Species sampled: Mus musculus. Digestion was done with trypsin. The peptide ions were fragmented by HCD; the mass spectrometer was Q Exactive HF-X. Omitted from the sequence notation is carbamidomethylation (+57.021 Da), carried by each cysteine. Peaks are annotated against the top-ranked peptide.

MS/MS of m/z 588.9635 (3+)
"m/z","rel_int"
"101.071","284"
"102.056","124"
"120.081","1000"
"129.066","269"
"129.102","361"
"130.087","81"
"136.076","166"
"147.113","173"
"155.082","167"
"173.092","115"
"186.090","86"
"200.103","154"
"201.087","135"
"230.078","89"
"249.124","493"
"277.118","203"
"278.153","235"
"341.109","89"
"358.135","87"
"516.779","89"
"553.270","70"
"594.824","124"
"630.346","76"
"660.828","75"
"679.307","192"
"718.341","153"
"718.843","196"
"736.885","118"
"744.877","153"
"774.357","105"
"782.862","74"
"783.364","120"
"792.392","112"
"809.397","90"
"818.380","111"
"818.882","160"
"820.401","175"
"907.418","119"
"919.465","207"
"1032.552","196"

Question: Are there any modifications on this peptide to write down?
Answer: Modifications to report: none.

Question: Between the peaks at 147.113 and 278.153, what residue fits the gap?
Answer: Peak-to-peak difference 131.040; matches methionine (M), residue mass 131.040.

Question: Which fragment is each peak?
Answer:
147.113,y1 +K
278.153,y2 +M
820.401,y7
919.465,y8 +V
1032.552,y9 +I
516.779,y9++
594.824,y11++ +GV
630.346,y12++ +A
744.877,y14++ +DN
809.397,y15++ +E
277.118,b2 +FE
129.102,y1-H2O
130.087,y1-NH3
249.124,a2
101.071,internal AG-CO
129.066,internal AG
230.078,internal DN
358.135,internal DNAG
102.056,E immonium
120.081,F immonium

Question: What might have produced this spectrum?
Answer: {"FEDNAGVIVNNKGEMK": 0.90}

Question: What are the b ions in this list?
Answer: b2.

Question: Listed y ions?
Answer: y1, y2, y7, y8, y9, y11, y12, y14 and y15.

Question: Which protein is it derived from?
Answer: Large ribosomal subunit protein uL14 (Rpl23, P62830), residues 98 to 113.